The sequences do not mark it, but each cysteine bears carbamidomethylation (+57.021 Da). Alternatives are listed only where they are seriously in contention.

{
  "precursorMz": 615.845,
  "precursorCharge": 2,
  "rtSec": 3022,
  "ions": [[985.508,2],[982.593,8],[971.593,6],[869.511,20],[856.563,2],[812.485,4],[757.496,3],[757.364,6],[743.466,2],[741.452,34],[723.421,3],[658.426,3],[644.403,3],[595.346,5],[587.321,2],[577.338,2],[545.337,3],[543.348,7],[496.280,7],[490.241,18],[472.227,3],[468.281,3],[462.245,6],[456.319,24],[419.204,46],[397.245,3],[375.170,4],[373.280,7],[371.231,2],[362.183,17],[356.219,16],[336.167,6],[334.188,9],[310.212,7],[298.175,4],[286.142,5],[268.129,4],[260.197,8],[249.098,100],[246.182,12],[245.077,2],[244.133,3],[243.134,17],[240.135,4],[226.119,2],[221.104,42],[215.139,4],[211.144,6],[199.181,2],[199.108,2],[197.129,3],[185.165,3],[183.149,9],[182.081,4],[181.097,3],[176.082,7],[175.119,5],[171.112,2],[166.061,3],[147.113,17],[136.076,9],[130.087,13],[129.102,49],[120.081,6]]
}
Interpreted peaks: 129.102 [y1-H2O], 130.087 [y1-NH3], 147.113 [y1], 171.112 [internal IG], 181.097 [internal PT-H2O], 183.149 [internal PI-CO], 199.108 [internal PT], 211.144 [internal PI], 221.104 [a2], 226.119 [internal GAP], 246.182 [y2], 249.098 [b2], 268.129 [internal PTS-H2O], 286.142 [internal PTS], 298.175 [internal SPI], 310.212 [internal PIV], 334.188 [a3], 362.183 [b3], 371.231 [y7²⁺], 397.245 [internal SPIV], 419.204 [b4], 456.319 [y4], 462.245 [a5], 472.227 [b5-H2O], 490.241 [b5], 496.280 [internal PTSPI], 543.348 [y5], 595.346 [internal PTSPIV], 644.403 [y6], 741.452 [y7], 757.364 [b8-H2O], 812.485 [y8], 869.511 [y9], 982.593 [y10], 985.508 [b10]
Top hit: [Gln->pyro-Glu]-QHIGAPTSPIVK (confidence 99%)
Modified residues: cyclisation to pyroglutamate on the N-terminus
Molecular formula: C56H91N15O16

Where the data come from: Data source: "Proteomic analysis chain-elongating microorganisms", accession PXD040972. Sample details: organism: Clostridium kluyveri-dominated enrichment culture; material: cell pellet; medium: mineral medium. The proteins had been digested by trypsin. Run on Q Exactive, fragmented with HCD.